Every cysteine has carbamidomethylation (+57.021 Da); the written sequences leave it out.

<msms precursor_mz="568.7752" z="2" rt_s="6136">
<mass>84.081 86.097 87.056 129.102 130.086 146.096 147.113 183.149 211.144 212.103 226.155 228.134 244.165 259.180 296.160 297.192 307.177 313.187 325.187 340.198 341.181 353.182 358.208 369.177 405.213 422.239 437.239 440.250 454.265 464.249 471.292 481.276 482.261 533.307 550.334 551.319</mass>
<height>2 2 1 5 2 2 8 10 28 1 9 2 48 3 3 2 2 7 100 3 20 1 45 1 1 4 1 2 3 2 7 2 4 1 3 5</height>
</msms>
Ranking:
1) [Delta:H(2)C(2)]-LFDSICNNK, probability 30%
Precursor neutral mass: 1135.536 Da
Peak assignments: 147.11 y1; 129.10 y1-H2O; 130.09 y1-NH3; 259.18 a2; 84.08 Imm-K-NH3; 86.10 Imm-L/I; 87.06 Imm-N

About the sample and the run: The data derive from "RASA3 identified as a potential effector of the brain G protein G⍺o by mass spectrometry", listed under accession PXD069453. The material is from Mus musculus. Recorded for this sample: material: whole brain lysate immunoprecipitate; treatment: anti-Gαo IP, GTPγS; dose: 100 µM nucleotide; extract: gel plug in-gel tryptic digest. Protease: trypsin. Instrument of acquisition: Q Exactive Plus.